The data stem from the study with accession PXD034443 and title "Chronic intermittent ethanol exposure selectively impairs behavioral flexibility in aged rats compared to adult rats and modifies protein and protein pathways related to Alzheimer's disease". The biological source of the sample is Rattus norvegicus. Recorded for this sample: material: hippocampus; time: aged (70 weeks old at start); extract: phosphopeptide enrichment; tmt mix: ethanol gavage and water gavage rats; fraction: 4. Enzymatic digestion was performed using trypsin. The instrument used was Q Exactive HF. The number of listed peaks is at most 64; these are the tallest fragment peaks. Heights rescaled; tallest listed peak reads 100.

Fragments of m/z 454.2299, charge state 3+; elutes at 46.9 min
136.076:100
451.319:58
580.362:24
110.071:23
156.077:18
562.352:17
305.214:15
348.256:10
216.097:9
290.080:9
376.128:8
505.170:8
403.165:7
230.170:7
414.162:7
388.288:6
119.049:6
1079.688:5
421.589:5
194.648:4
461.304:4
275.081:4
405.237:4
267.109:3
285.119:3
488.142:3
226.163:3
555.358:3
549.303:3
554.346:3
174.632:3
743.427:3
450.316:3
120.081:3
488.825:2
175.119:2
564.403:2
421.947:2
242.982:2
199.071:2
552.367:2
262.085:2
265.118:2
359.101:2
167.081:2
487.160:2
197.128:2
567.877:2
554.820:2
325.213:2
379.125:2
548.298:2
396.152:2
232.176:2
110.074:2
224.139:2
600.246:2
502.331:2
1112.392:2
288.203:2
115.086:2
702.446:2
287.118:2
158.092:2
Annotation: y1 (451.319) | y1^2+ (226.163) | y2 (580.362) | y3 (743.427) | b2 (216.097) | b3 (376.128) | b4 (505.170) | y2-18 (562.352) | b2-17 (199.071) | b3-17 (359.101) | b4-18 (487.160) | b4-17 (488.142) | b5-18 (600.246) | internal C[+57.0215]E-28 (262.085) | internal NC[+57.0215] (275.081) | internal C[+57.0215]E (290.080) | internal C[+57.0215]EL (403.165) | Y immonium (136.076) | cleaved tag (305.214)
Best candidate: TNC[+57.0215]ELYEK[+304.2071]
Assignment confidence: almost certain, 99%
Formula: C52[13C]7H94N12[15N]2O20S
Precursor error: +1.0 ppm
Explained intensity: 62%
Bonds covered: 6 of 7
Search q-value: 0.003
Source protein: Albumin (Alb, P02770)
Protein's organism: Rattus norvegicus
Residues the ladder does not order: T1-N2